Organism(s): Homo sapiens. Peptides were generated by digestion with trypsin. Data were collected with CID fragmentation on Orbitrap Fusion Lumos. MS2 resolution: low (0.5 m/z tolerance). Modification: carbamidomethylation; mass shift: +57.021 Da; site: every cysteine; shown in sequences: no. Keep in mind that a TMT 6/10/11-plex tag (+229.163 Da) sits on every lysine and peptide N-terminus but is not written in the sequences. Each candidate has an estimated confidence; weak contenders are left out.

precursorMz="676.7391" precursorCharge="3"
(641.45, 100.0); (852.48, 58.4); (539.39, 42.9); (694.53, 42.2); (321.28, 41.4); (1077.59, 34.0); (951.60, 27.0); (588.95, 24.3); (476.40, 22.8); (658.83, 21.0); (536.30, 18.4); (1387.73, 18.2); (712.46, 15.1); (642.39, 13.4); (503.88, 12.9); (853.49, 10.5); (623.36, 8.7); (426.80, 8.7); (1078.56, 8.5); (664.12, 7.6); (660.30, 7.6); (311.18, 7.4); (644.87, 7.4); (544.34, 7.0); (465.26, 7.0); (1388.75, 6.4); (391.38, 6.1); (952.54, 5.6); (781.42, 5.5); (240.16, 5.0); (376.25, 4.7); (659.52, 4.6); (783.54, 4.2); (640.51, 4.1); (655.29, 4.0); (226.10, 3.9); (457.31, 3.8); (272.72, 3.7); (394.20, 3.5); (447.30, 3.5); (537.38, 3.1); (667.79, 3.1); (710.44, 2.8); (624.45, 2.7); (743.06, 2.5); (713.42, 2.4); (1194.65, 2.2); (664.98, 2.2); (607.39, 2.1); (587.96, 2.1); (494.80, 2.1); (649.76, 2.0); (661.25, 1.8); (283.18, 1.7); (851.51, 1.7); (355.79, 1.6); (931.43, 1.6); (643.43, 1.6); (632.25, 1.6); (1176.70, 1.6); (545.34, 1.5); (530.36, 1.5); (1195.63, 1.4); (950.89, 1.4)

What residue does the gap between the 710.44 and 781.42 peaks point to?
Taking the difference yields 70.98, in agreement with alanine (A), residue mass 71.04.

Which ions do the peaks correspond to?
272.72: y3^2 | 321.28: y4^2 | 376.25: y1 | 426.80: b8^2 | 447.30: y2 | 457.31: b3 | 476.40: y8^2 | 494.80: b10-18^2 | 503.88: b10^2 | 536.30: b4-18 | 537.38: b4-18 iso1 | 539.39: b11^2 | 544.34: y3 | 545.34: y3 iso1 | 587.96: b12^2 | 588.95: y11^2 | 623.36: b13^2 or y4-18 | 641.45: y4 | 642.39: y4 iso1 | 658.83: b14^2 | 694.53: b15^2 | 710.44: b6 | 712.46: y5 | 713.42: y5 iso1 | 743.06: b16^2 | 781.42: b7 | 783.54: y6 | 852.48: b8 | 853.49: b8 iso1 | 951.60: y8 | 952.54: y8 iso1 | 1077.59: b11 | 1078.56: b11 iso1 | 1176.70: y11 | 1387.73: b15 | 1388.75: b15 iso1

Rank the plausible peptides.
AGVPGVAAPGAPAAAPPAK
Certainty: high, 99%
Alternatives: n/a